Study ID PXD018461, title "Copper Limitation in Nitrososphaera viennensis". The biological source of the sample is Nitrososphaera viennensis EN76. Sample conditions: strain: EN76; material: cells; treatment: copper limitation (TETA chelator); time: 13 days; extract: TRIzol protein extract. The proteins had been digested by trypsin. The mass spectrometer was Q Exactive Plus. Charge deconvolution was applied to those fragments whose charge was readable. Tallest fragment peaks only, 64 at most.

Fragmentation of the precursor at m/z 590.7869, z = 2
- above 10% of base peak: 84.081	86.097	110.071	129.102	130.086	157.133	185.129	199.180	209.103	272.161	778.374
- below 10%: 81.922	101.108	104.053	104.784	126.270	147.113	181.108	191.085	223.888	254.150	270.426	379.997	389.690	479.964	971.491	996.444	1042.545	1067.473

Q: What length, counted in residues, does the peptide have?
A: Peptide length = 11 residues.

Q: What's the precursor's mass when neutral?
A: It comes to 1179.559 Da, via (m/z − 1.00728) × 2.

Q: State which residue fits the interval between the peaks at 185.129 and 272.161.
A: The peaks are 87.032 apart, matching serine (S) with residue mass 87.032.

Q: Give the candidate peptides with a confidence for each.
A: LASMPDYNAAK
Estimated confidence: high, 99%

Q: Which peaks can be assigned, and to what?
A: 147.11 [y1] | 778.37 [y7] | 389.69 [y7²⁺] | 996.44 [y9] | 185.13 [b2] | 272.16 [b3] | 129.10 [y1-H2O] | 130.09 [y1-NH3] | 254.15 [b3-H2O] | 157.13 [a2] | 84.08 [immonium K-NH3] | 86.10 [immonium L/I] | 101.11 [immonium K] | 104.05 [immonium M]

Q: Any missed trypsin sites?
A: Missed sites: 0.